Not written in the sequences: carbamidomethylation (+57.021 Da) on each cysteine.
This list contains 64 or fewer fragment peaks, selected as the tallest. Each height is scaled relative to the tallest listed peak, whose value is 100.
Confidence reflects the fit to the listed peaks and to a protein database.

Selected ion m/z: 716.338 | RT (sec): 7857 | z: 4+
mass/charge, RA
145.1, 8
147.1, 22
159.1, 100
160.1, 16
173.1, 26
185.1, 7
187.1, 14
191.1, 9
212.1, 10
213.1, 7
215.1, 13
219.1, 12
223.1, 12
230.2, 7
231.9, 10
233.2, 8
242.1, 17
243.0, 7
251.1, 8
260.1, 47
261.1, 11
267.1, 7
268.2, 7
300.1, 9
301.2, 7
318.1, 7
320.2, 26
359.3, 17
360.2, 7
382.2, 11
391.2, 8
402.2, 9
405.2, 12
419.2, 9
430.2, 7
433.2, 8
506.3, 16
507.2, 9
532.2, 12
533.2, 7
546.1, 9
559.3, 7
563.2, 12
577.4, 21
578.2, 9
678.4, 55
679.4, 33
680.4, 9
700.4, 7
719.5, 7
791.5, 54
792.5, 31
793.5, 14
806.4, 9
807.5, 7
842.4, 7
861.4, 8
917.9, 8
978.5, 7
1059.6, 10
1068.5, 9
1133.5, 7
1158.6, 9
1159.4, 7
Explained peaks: 147.1 y1 +K | 359.3 y3 +VL | 506.3 y4 +F | 577.4 y5 +A | 678.4 y6 +T | 791.5 y7 +L | 917.9 y16^2 | 173.1 b2 +DG | 212.1 b4^2 +SY | 559.3 y5-18 | 242.1 b3-18 | 405.2 b4-18 | 563.2 b6-18 | 145.1 a2 | 700.4 a7 | 260.1 y2 or b3 | 159.1 immonium W | 578.2 y5 M+1 | 792.5 y7 M+1
ID: DGSYSAFGDQNGEREGNTWLTAFVLK
Posterior probability: 0.90
PTMs: none
Calculated mass: 2861.3257 Da
Cleavages seen: 9 of 25
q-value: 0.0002
Precursor neutral mass: 2861.323 Da

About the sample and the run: Material from Mus musculus was analysed. The digestion used trypsin. MS2 resolution: low (0.5 m/z tolerance).